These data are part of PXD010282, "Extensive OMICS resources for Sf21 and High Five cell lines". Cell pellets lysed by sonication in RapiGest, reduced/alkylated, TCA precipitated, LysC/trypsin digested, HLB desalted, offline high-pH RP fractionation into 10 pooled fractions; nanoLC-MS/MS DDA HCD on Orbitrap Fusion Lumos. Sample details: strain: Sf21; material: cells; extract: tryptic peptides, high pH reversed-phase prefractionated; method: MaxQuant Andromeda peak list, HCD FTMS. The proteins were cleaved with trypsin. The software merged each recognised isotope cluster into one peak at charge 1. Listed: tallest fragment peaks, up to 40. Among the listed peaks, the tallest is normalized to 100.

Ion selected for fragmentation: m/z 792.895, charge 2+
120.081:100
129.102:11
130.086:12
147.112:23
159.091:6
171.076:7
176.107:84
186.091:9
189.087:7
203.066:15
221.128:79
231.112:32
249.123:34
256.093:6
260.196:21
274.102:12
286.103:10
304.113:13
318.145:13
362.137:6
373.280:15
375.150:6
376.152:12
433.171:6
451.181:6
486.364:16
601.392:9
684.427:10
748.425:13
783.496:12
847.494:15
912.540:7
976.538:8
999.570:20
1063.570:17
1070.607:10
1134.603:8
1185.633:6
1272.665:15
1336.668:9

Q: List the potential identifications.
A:
1. FTSDASEVM(ox)DLLLK, 99%

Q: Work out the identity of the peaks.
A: imm(F) (120.08), y1-H2O (129.10), y1-NH3 (130.09), y1 (147.11), TS-H2O internal (171.08), TS internal (189.09), SD internal (203.07), a2 (221.13), b2-H2O (231.11), b2 (249.12), SDA-H2O internal (256.09), y2 (260.20), SDA internal (274.10), TSD-H2O internal (286.10), TSD internal (304.11), b3-H2O (318.15), VM(ox)D internal (362.14), y3 (373.28), TSDA internal (375.15), EVM(ox) internal (376.15), b4-H2O (433.17), b4 (451.18), y4 (486.36), y5 (601.39), y6-CH4SO (684.43), y6 (748.43), y7-CH4SO (783.50), y7 (847.49), y8-CH4SO (912.54), y8 (976.54), y9-CH4SO (999.57), y9 (1063.57), y10-CH4SO (1070.61), y10 (1134.60), y11-CH4SO (1185.63), y12-CH4SO (1272.67), y12 (1336.67)